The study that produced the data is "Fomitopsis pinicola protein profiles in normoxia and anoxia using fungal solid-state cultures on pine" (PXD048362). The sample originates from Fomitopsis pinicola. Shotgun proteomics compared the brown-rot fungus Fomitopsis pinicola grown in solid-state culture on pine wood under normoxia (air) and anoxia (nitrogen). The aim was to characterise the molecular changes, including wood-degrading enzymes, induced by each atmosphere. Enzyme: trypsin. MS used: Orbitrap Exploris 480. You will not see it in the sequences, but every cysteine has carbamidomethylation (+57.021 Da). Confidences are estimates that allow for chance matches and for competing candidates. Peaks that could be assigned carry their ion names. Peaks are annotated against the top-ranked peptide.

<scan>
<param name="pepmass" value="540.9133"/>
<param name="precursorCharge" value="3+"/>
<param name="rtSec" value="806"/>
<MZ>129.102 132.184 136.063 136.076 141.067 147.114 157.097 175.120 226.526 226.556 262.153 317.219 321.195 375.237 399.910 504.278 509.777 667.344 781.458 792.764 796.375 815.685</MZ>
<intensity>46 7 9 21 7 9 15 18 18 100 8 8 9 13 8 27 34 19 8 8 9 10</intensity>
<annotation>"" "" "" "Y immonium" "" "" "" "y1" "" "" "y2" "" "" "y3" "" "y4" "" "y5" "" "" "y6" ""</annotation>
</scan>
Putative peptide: HKSNQDDEYELSR
Probability: 98%
Modified residues: none; Precursor mass error: +0.3 ppm; Matched intensity: 28%; Bond coverage: 6 of 12; Stretches of unproven order: H1-D7